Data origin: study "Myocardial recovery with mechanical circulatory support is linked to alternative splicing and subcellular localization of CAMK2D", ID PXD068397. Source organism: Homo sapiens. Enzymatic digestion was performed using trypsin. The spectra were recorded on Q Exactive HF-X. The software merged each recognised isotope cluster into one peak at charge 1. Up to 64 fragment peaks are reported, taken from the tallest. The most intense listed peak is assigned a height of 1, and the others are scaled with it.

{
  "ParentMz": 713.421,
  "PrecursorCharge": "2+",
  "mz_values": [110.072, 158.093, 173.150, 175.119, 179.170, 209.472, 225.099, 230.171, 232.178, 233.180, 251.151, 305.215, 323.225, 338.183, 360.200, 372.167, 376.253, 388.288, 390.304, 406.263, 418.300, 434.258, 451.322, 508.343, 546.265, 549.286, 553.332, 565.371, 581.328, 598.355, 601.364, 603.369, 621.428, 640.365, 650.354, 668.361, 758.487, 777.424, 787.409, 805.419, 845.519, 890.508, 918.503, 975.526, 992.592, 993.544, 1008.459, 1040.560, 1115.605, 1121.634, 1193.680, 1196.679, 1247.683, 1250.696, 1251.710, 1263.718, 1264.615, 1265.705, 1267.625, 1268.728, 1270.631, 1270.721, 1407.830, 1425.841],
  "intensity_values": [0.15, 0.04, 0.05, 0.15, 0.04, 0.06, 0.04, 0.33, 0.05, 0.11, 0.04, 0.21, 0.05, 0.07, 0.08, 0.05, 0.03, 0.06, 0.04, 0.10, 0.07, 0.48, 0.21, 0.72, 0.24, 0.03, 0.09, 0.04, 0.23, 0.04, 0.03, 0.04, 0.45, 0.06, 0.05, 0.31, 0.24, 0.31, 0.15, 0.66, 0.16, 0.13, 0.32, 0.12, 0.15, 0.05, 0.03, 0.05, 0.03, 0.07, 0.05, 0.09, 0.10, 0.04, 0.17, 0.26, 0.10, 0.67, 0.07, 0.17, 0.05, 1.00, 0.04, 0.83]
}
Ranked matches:
  (+304.21)-EFSHLGK(+304.21), almost certain, 99%
Mods: a TMTpro tag on the N-terminus and a TMTpro tag on K7 | Formula: C53[13C]14H106N12[15N]4O17 | Monoisotopic mass: 1424.8273 Da | Cleavages seen: 6 of 6 | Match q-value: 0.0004 | Protein: Vitamin D-binding protein (GC, P02774) | Protein's organism: Homo sapiens | Order not fixed by the main ion series: none
Ions assigned: precursor = 1425.84 | y2 = 508.34 | b4 = 805.42 | b1 = 434.26 | y3 = 621.43 | b5 = 918.50 | b3 = 668.36 | a4 = 777.42 | y4 = 758.49 | b2 = 581.33 | tag ion = 305.22 | y1 = 451.32 | y5 = 845.52 | immonium H = 110.07 | b4-H2O = 787.41 | y6 = 992.59 | a5 = 890.51 | b6 = 975.53 | a1 = 406.26 | a2 = 553.33 | internal SHL = 338.18 | a3 = 640.37 | b3-H2O = 650.35 | internal FSH = 372.17 | internal SH = 225.10 | internal HL = 251.15